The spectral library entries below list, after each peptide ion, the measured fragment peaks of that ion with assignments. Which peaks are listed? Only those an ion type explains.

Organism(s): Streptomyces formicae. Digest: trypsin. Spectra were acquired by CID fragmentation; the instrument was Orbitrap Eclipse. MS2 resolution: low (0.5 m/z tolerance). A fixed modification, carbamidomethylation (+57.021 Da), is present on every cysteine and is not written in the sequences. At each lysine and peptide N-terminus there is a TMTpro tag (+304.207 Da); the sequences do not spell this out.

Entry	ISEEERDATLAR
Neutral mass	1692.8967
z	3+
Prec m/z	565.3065
         MZ  Relative %         Ion
     175.06        4.71          y1
     401.72       16.39        y7^2
     418.23       11.69          b1
     443.27        6.69      y4-NH3
     460.21        6.17          y4
     466.24      100.00        y8^2
     505.34        5.49          b2
     524.71       10.21        b6^2
     530.74       32.01        y9^2
     531.32       28.53          y5
     532.12        5.14        y5+i
     559.37       14.78  prec-H2O^3
     582.26       18.50        b7^2
     634.41       16.34          b3
     646.36       10.22          y6
     668.37        9.42        b9^2
     724.84       13.75       b10^2
     760.41       35.39       b11^2
     763.41       43.94          b4
     764.41       10.30        b4+i
     892.49        7.97          b5
Reliability: 0.99

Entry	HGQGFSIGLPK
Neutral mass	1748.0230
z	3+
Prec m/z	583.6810
         MZ  Relative %         Ion
     274.73        5.99        y2^2
     451.27        8.62          y1
     507.23        9.75    b7-H2O^2
     516.41      100.00        b7^2
     535.78        3.07    b8-H2O^2
     544.77       47.27        b8^2
     548.41       87.26          y2
     549.32       25.22        y2+i
     577.93        2.86  prec-H2O^3
     601.40       56.88        b9^2
     718.43       10.52          y4
     719.47        4.21        y4+i
    1201.64        1.38          b9
Reliability: 0.99

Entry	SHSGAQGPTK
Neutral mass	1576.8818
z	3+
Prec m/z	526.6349
         MZ  Relative %         Ion
     325.37       19.97        y3^2
     372.64       21.63        b5^2
     408.79       10.56    y5-H2O^2
     436.65       94.64        b6^2
     451.29       26.93          y1
     465.22      100.00        b7^2
     511.29       10.48      b2-H2O
     520.53       40.42  prec-H2O^3
     616.32       17.19          b3
     649.44       68.71          y3
     650.35       16.71        y3+i
     706.39       67.98          y4
     707.41       18.07        y4+i
     744.34       21.28          b5
Reliability: 0.99

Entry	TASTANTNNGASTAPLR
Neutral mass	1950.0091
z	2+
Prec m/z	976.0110
         MZ  Relative %         Ion
     368.23       18.56      y3-NH3
     385.23       22.17          y3
     406.23       30.48          b1
     456.30       12.93          y4
     477.29       24.86          b2
     564.31       20.57          b3
     618.90       12.43       b10^2
     644.43       22.62          y6
     665.37       23.55          b4
     718.51       12.48      b5-H2O
     736.40       37.70          b5
     772.45       21.86          y8
     850.44       36.10          b6
     886.52       25.81          y9
     951.57       23.53          b7
     967.46       51.36  prec-H2O^2
    1000.44       32.78         y10
    1065.51       14.43          b8
    1101.56       36.37         y11
    1179.55       22.70          b9
    1215.61       71.26         y12
    1286.70       58.25         y13
    1307.57       19.46         b11
    1387.65       48.02         y14
    1474.71      100.00         y15
    1495.79       14.84         b13
    1545.72       88.15         y16
    1546.76       13.32       y16+i
    1548.73       21.79     b14-H2O
    1566.70       40.67         b14
    1646.76       28.83     b15-NH3
    1776.89       28.72         b16
    1777.80       15.00       b16+i
Reliability: 0.99

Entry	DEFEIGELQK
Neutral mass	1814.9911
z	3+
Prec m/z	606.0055
         MZ  Relative %         Ion
     290.14        6.62        y2^2
     346.70       11.96        y3^2
     439.76        5.94        y5^2
     451.33      100.00          y1
     452.29       15.38        y1+i
     469.71       25.81        b5^2
     487.32        7.67    y6-H2O^2
     496.30        8.34        y6^2
     498.20       23.34        b6^2
     521.27        7.30          a2
     549.26        7.46          b2
     562.77       58.79        b7^2
     579.42       96.00          y2
     580.34       13.26        y2+i
     619.32       42.19        b8^2
     683.31        7.16        b9^2
     692.43        8.96          y3
     825.37       27.42          b4
     826.36        9.20        b4+i
     938.47       32.67          b5
     939.52       10.40        b5+i
     995.42        4.72          b6
    1124.58       31.42          b7
    1125.54       12.71        b7+i
    1237.57        4.91          b8
Reliability: 0.99